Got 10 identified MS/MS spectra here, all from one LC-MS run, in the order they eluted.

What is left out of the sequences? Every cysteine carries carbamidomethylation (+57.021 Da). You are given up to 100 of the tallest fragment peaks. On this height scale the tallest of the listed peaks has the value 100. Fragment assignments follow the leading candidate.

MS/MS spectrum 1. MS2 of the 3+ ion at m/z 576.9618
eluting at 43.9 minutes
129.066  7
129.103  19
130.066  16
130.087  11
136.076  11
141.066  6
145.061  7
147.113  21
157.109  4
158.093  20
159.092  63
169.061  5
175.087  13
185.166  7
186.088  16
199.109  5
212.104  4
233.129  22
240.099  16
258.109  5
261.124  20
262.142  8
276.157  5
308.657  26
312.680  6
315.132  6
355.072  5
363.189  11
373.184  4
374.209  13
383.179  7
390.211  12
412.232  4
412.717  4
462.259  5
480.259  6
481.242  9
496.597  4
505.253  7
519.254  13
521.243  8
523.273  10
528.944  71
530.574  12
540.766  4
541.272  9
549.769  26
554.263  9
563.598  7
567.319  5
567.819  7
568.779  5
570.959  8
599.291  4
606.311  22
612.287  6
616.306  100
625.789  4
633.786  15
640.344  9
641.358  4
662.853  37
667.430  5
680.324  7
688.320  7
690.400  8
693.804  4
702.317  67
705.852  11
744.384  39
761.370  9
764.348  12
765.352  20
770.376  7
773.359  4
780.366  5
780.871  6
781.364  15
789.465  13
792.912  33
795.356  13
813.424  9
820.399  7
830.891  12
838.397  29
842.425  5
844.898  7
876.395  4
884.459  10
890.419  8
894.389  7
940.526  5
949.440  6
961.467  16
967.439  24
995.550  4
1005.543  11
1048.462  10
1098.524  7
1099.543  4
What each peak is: y1 +K (147.113) | y9 (961.467) | y9^2 (481.242) | y10 +H (1098.524) | y10^2 (549.769) | y11^2 +I (606.311) | y12^2 +I (662.853) | y13^2 +Y (744.384) | y14^2 +P (792.912) | y14^3 (528.944) | b2 +GS (145.061) | y1-H2O (129.103) | y1-NH3 (130.087) | y10-H2O^2 (540.766) | b12-H2O^2 (625.789) | parent-H2O^3 (570.959) | int(AEG-H2O) (240.099) | int(AEG) (258.109) | int(PYI) (374.209) | imm. Y (136.076)
Interpretation: GSPYIIHAEGNERGTK
Confidence: 99%
Alternatives: n/a
Molecular formula: C74H117N23O25
Calculated monoisotopic mass: 1727.8591 Da
Mass error: +2.6 ppm
Intensity explained: 29%
Protein: Malonate--CoA ligase ACSF3, mitochondrial (Acsf3, Q3URE1)
Species: Mus musculus
Neutral mass: 1727.864 Da
Probable second peptide in the scan: RPPEPLVTDK [z=2] - y2 (262.142) | y3 (363.189) | y4 (462.259) | b4 (480.259) | b7 (789.465) | b9 (1005.543)

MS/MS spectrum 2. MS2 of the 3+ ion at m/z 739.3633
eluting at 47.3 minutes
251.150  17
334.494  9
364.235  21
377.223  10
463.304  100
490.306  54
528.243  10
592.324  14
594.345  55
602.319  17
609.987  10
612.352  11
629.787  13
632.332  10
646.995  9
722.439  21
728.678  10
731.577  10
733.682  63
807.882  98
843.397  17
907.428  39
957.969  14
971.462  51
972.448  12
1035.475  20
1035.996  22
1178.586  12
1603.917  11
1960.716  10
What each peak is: y5 (602.319) | b10^2 (629.787) | b14^2 (807.882) | b15^2 +A (843.397) | b16^2 +Q (907.428) | b17^2 +Q (971.462) | b18^2 +Q (1035.475) | parent-NH3^3 (733.682)
Interpretation: MQEEVARREEAAVDAQQQK
Confidence: 90%
Alternatives: n/a
Molecular formula: C89H150N30O34S
Calculated monoisotopic mass: 2215.0651 Da
Mass error: +1.3 ppm
Intensity explained: 41%
Protein: Plectin (Plec, Q9QXS1)
Species: Mus musculus
Neutral mass: 2215.068 Da

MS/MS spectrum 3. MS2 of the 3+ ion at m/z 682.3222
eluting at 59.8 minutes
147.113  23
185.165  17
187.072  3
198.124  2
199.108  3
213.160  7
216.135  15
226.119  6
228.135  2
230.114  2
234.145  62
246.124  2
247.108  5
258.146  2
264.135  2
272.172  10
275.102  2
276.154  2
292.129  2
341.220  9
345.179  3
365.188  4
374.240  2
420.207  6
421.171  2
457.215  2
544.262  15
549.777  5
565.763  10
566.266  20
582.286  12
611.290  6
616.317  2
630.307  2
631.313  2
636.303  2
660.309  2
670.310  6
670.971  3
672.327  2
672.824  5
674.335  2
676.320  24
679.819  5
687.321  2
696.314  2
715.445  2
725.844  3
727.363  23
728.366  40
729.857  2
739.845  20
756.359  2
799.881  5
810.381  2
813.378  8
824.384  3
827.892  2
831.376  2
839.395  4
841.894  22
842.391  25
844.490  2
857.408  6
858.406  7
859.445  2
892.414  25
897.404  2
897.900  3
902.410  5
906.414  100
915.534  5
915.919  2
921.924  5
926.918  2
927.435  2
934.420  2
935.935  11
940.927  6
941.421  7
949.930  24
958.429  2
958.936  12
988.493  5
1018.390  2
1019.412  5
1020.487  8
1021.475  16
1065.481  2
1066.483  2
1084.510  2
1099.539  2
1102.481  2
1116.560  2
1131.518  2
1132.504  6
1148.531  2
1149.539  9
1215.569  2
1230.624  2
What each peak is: y1 +K (147.113) | y2 +S (234.145) | y4 +GE (420.207) | y6 +EF (696.314) | y7 +Q (824.384) | y11^2 (636.303) | y12^2 +S (679.819) | y15^3 +RMV (582.286) | b4 (457.215) | b6 +MV (687.321) | b8 +SG (831.376) | b9 +A (902.410) | b10 +Y (1065.481) | b11^2 +R (611.290) | b13^2 +QE (739.845) | b14^2 +F (813.378) | b15^2 +G (841.894) | b16^2 +E (906.414) | b17^2 +S (949.930) | y2-H2O (216.135) | y3-H2O (345.179) | y16-NH3^2 (921.924) | b6-NH3 (670.310) | b7-H2O (756.359) | b16-H2O^2 (897.404) | b16-NH3^2 (897.900) | b17-H2O^2 (940.927) | b17-NH3^2 (941.421) | parent-H2O^3 (676.320) | int(GE) (187.072) | int(GAY) (292.129) | int(FGES) (421.171) | b15^2 isotope (842.391) | b10 isotope (1066.483)
Interpretation: ANDRMVSGAYRQEFGESK
Confidence: 99%
Alternatives: n/a
Molecular formula: C85H133N27O30S
Calculated monoisotopic mass: 2043.9432 Da
Mass error: +0.7 ppm
Intensity explained: 52%
Protein: Methylmalonyl-CoA mutase, mitochondrial (Mmut, P16332)
Species: Mus musculus
Neutral mass: 2043.945 Da

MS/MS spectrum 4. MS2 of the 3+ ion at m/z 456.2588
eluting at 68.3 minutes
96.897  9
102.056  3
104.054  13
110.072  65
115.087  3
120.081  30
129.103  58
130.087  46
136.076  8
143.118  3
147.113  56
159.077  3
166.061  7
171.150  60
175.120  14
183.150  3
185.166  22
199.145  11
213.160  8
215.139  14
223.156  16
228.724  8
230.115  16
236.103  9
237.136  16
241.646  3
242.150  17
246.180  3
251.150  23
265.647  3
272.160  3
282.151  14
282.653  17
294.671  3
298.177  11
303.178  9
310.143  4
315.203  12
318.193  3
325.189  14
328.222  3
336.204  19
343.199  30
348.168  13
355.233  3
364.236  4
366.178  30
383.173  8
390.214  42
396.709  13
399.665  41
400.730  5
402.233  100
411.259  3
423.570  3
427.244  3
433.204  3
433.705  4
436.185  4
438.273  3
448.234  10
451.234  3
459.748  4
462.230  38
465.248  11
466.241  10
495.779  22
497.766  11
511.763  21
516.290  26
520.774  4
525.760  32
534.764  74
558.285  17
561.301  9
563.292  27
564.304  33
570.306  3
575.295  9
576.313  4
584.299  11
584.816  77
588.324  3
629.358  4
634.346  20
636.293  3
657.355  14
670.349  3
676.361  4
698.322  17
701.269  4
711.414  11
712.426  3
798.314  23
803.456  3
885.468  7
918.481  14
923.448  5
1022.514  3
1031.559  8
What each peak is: y1 +K (147.113) | y2 +V (246.180) | y7 (803.456) | y7^2 (402.233) | y8 +D (918.481) | y8^2 (459.748) | y9 +L (1031.559) | y9^2 (516.290) | y10^2 +H (584.816) | y10^3 (390.214) | y11^2 +V (634.346) | b2 +VV (199.145) | b3 +H (336.204) | b5 +LD (564.304) | b9^2 (495.779) | b10^2 +M (561.301) | y1-H2O (129.103) | y1-NH3 (130.087) | y8-NH3^2 (451.234) | y10-NH3^2 (576.313) | b3-H2O (318.193) | a2 (171.150) | int(HLD) (366.178) | int(VRGN) (427.244) | int(VHLD) (465.248) | imm. M (104.054) | imm. H (110.072)
Interpretation: VVHLDVRGNMVK
Confidence: 99%
Alternatives: n/a
Molecular formula: C59H103N19O16S
Calculated monoisotopic mass: 1365.7551 Da
Mass error: -0.4 ppm
Intensity explained: 47%
Protein: Apoptosis-inducing factor 1, mitochondrial (Aifm1, Q9Z0X1)
Species: Mus musculus
Neutral mass: 1365.755 Da

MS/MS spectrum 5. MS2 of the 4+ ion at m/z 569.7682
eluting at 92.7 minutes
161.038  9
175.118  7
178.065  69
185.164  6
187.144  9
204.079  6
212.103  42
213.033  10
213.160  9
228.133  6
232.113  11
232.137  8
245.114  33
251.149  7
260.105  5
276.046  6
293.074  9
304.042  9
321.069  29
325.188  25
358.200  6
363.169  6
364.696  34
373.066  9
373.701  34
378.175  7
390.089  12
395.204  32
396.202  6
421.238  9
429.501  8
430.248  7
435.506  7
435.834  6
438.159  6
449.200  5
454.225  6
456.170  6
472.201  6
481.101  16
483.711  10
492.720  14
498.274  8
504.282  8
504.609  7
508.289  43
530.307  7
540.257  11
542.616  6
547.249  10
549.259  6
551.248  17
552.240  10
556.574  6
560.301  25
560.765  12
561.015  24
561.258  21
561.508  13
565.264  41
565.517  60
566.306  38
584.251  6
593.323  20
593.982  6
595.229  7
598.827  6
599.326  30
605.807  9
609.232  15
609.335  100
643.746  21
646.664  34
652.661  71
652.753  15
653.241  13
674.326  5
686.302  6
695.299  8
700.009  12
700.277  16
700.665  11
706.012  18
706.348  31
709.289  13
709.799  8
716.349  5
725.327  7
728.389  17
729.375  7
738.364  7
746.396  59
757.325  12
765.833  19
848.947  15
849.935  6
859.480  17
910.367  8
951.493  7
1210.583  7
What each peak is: y1 +R (175.118) | y2 +G (232.137) | y3 +Y (395.204) | y4 +L (508.289) | y5 +T (609.335) | y6 +H (746.396) | y6^2 (373.701) | y7 +L (859.480) | y7^2 (430.248) | y9^2 +SL (530.307) | y10^2 +H (598.827) | y13^3 +RTG (504.282) | y14^3 +D (542.616) | y15^2 +A (848.947) | y15^3 (566.306) | y16^3 +V (599.326) | y17^3 +C (652.661) | y18^3 +C (706.012) | b2 +CC (321.069) | b3 +C (481.101) | b10^2 (609.232) | b11^2 +S (652.753) | b11^3 (435.506) | b12^2 +L (709.289) | b13^2 +L (765.833) | b14^3 +H (556.574) | y3-NH3 (378.175) | y6-H2O (728.389) | y6-NH3 (729.375) | y6-H2O^2 (364.696) | y7-H2O^2 (421.238) | b11-H2O^2 (643.746) | b12-H2O^2 (700.277) | b13-NH3^2 (757.325) | a2 (293.074) | parent-H2O^4 (565.264) | parent-NH3^4 (565.517) | int(CV-CO) (232.113) | int(LH) (251.149) | int(CV) (260.105) | y18^3 isotope (706.348)
Interpretation: CCCVADRTGHSLLHTLYGR
Confidence: 99%
Alternatives: n/a
Molecular formula: C93H150N32O29S3
Calculated monoisotopic mass: 2275.0409 Da
Mass error: +1.2 ppm
Intensity explained: 57%
Protein: Succinate dehydrogenase [ubiquinone] flavoprotein subunit, mitochondrial (Sdha, Q8K2B3)
Species: Mus musculus
Neutral mass: 2275.044 Da

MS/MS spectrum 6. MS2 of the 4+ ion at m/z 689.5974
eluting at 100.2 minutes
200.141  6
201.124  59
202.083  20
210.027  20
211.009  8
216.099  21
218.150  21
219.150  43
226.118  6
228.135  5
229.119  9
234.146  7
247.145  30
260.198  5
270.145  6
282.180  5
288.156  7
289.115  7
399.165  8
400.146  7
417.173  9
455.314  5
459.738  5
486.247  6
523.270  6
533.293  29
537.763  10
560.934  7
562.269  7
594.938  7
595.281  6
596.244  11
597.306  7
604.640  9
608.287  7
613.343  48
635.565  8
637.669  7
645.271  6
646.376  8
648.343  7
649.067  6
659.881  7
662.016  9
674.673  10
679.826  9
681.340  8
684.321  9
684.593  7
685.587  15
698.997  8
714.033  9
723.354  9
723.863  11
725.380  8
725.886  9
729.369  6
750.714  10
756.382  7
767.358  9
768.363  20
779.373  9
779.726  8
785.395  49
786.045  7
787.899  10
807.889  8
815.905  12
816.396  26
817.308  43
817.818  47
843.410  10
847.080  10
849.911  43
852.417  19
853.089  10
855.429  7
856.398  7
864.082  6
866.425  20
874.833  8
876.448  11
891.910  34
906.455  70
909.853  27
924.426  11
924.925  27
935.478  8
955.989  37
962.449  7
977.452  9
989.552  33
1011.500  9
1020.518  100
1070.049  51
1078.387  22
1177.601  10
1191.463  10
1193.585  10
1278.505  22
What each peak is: y11^2 (648.343) | y13^2 +NC (785.395) | y14^2 +E (849.911) | y15^2 +L (906.455) | y15^3 (604.640) | y16^2 +V (955.989) | y16^3 (637.669) | y17^2 +E (1020.518) | y18^2 +V (1070.049) | y19^3 +Q (756.382) | y20^2 +S (1177.601) | y22^3 +SN (852.417) | b2 +SI (201.124) | b3 +S (288.156) | b21^3 (786.045) | y17-H2O^2 (1011.500) | b3-H2O (270.145) | int(SNS) (289.115) | int(SNSQ) (417.173)
Interpretation: SISNSQVEVLENCGHSVVMERPRK
Confidence: 99%
Alternatives: n/a
Molecular formula: C113H191N37O39S2
Calculated monoisotopic mass: 2754.3541 Da
Mass error: +2.3 ppm
Intensity explained: 33%
Protein: Monoacylglycerol lipase ABHD6 (Abhd6, Q8R2Y0)
Species: Mus musculus
Neutral mass: 2754.360 Da

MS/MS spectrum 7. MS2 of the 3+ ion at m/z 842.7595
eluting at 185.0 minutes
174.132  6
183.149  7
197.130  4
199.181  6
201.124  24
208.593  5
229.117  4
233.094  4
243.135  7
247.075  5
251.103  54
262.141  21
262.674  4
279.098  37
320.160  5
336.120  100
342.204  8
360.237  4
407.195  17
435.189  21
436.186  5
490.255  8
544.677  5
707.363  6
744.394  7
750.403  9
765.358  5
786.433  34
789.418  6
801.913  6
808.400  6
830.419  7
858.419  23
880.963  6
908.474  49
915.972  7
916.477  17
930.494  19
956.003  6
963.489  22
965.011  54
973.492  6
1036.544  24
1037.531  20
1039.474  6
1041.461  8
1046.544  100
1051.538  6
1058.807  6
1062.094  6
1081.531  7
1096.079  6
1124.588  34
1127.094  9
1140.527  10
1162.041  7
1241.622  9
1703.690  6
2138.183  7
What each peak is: y2 +DK (262.141) | y4 +ID (490.255) | y6 +FI (750.403) | y14^2 (786.433) | y16^2 +ED (908.474) | y17^2 +L (965.011) | y18^2 +Y (1046.544) | y19^2 +V (1096.079) | y20^2 +G (1124.588) | b2 +DY (279.098) | b3 +G (336.120) | b4 +V (435.189) | y17-H2O^2 (956.003) | y18-H2O^2 (1037.531) | a2 (251.103) | a4 (407.195) | int(ID-CO) (201.124) | int(ID) (229.117) | int(LE) (243.135) | int(YGV) (320.160) | int(IID) (342.204)
Interpretation: DYGVYLEDSGHTLRGLFIIDDK
Confidence: 90%
Alternatives: n/a
Molecular formula: C114H172N28O37
Calculated monoisotopic mass: 2525.2438 Da
Mass error: +5.1 ppm
Intensity explained: 67%
Protein: Peroxiredoxin-4 (Prdx4, O08807)
Species: Mus musculus
Neutral mass: 2525.257 Da

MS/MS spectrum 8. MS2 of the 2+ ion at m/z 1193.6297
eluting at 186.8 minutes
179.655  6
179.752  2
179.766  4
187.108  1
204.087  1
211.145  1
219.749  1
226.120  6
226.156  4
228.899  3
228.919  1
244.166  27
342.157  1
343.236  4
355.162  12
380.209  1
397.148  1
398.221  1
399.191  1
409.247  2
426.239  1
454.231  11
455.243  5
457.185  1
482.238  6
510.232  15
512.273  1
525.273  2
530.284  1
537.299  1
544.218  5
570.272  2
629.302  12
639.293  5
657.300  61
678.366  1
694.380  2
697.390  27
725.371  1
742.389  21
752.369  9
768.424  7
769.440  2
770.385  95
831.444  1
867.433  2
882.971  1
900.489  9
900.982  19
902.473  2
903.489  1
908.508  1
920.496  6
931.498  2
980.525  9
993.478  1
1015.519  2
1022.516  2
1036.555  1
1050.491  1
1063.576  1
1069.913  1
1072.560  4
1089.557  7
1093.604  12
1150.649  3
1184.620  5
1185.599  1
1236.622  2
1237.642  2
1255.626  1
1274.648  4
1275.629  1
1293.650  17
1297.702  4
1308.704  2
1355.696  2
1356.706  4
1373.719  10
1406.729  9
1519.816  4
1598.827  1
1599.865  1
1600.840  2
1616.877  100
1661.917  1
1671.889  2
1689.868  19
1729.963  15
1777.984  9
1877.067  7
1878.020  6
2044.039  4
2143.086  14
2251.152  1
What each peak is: y2 +PK (244.166) | y3 +V (343.236) | y6 +PQE (697.390) | y7 +A (768.424) | y8 +Y (931.498) | y10 +GT (1089.557) | y11 +F (1236.622) | y12 +G (1293.650) | y13 +L (1406.729) | y14 +I (1519.816) | y15 +P (1616.877) | y16 +I (1729.963) | b5 (510.232) | b6 +F (657.300) | b7 +I (770.385) | b8 +P (867.433) | b9 +I (980.525) | b10 +L (1093.604) | b12 +GF (1297.702) | b16 (1689.868) | b19 +PQE (2044.039) | b19^2 (1022.516) | b20 +V (2143.086) | y2-H2O (226.156) | y4-NH3 (455.243) | y9-NH3 (1015.519) | y12-H2O (1275.629) | y15-NH3 (1599.865) | b4-H2O (355.162) | b6-H2O (639.293) | b7-H2O (752.369) | b15-H2O (1600.840) | a5 (482.238) | a6 (629.302) | a7 (742.389) | parent-H2O^2 (1184.620) | int(IP) (211.145) | int(PQ) (226.120) | int(GHF) (342.157) | int(SDGH) (397.148) | int(HFI) (398.221) | int(PQEV) (454.231) | int(DGHF) (457.185)
Interpretation: LSDGHFIPILGFGTYAPQEVPK
Confidence: 99%
Alternatives: n/a
Molecular formula: C113H168N26O31
Calculated monoisotopic mass: 2385.2369 Da
Mass error: +3.3 ppm
Intensity explained: 79%
Protein: Estradiol 17 beta-dehydrogenase 5 (Akr1c6, P70694)
Species: Mus musculus
Neutral mass: 2385.245 Da

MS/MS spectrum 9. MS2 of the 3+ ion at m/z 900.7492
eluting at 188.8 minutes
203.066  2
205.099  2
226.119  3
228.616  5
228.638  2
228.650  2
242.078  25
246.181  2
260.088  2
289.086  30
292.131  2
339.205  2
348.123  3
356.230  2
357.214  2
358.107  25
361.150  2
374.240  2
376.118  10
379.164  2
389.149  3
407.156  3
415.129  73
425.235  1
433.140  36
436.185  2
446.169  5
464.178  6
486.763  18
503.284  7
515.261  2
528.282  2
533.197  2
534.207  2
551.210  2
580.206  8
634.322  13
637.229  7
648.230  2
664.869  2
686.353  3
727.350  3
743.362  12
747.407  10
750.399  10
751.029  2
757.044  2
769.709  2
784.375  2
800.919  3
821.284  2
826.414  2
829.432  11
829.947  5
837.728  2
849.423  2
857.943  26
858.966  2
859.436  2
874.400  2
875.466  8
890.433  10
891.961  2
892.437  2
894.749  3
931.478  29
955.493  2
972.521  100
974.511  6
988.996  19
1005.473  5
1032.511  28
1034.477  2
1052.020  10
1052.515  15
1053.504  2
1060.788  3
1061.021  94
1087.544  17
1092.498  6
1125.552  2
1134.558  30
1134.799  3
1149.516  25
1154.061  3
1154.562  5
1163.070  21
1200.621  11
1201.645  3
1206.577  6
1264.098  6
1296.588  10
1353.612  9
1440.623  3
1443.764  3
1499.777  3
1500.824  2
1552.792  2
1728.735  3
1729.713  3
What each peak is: y2 +VK (246.181) | y3 +Q (374.240) | y4 +E (503.284) | y5 +M (634.322) | y6 +I (747.407) | y8 +GA (875.466) | y9 +P (972.521) | y9^2 (486.763) | y10 +D (1087.544) | y11 +L (1200.621) | y12^2 +K (664.869) | y15 +GGG (1499.777) | y15^2 (750.399) | y16^2 +T (800.919) | y17^2 +G (829.432) | y18^2 +G (857.943) | y19^2 +F (931.478) | y20^2 +D (988.996) | y21^2 +S (1032.511) | y22^2 +G (1061.021) | y23^2 +F (1134.558) | y24^2 +G (1163.070) | y25^2 +S (1206.577) | y26^2 +D (1264.098) | b2 +(ac)-MD (289.086) | b3 +S (376.118) | b4 +G (433.140) | b5 +F (580.206) | b6 +G (637.229) | b18 (1728.735) | y3-H2O (356.230) | y3-NH3 (357.214) | y9-NH3 (955.493) | y18-NH3^2 (849.423) | y22-H2O^2 (1052.020) | y22-NH3^2 (1052.515) | y23-H2O^2 (1125.552) | y24-H2O^2 (1154.061) | y24-NH3^2 (1154.562) | b3-H2O (358.107) | b4-H2O (415.129) | b8-H2O (821.284) | a3 (348.123) | parent-H2O^3 (894.749) | int(DS) (203.066) | int(GF) (205.099) | int(PGA) (226.119) | int(DSG-H2O) (242.078) | int(DSG) (260.088) | int(SGF) (292.131) | int(PGAI) (339.205) | int(MEQ) (389.149) | int(DSGF) (407.156)
Interpretation: (ac)-MDSGFGSDFGGTGGGKLDPGAIMEQVK
Confidence: 99%
Alternatives: n/a
Molecular formula: C115H178N30O41S2
Calculated monoisotopic mass: 2699.2207 Da
Mass error: +1.9 ppm
Intensity explained: 81%
Protein: Mitochondrial import inner membrane translocase subunit Tim13 (Timm13, P62075)
Species: Mus musculus
Neutral mass: 2699.226 Da

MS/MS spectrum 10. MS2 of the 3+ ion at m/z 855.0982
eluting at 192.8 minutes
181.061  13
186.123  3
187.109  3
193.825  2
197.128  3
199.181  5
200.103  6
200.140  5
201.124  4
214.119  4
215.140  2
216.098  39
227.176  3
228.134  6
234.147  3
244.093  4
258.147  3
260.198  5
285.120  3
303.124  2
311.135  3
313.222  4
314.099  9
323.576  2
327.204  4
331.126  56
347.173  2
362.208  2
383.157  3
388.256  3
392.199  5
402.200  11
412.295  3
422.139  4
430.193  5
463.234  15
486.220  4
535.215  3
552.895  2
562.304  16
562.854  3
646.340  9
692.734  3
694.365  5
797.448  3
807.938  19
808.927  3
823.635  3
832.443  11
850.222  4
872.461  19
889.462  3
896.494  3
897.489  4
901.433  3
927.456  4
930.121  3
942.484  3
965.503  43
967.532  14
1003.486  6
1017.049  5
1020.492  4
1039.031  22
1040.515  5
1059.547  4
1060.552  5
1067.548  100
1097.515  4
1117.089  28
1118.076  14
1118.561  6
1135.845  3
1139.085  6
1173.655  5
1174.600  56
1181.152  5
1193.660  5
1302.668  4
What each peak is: y2 +IK (260.198) | y3 +Q (388.256) | y5 +EE (646.340) | y7 +SV (832.443) | y14^2 (807.938) | y15^2 +E (872.461) | y16^2 +W (965.503) | y17^2 +F (1039.031) | y18^2 +G (1067.548) | y19^2 +V (1117.089) | y20^2 +D (1174.600) | b2 +SQ (216.098) | b3 +D (331.126) | b4 +V (430.193) | b3-NH3 (314.099) | b16-NH3^2 (901.433) | a4 (402.200) | int(SV) (187.109) | int(LS) (201.124) | int(QD) (244.093) | int(VEEQ) (486.220)
Interpretation: SQDVGFWEGEVVRELSVEEQIK
Confidence: 99%
Alternatives: n/a
Molecular formula: C113H175N29O39
Calculated monoisotopic mass: 2562.2602 Da
Mass error: +4.9 ppm
Intensity explained: 63%
Protein: LIM domain and actin-binding protein 1 (Lima1, Q9ERG0)
Species: Mus musculus
Neutral mass: 2562.273 Da

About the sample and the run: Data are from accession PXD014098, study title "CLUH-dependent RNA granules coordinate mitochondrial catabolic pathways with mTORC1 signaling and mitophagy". Material from Mus musculus was analysed. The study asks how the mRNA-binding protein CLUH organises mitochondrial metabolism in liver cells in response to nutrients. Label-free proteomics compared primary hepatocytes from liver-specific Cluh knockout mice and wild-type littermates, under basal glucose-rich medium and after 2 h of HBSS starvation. Digestion enzyme: trypsin. MS/MS on Q Exactive, fragmentation by HCD.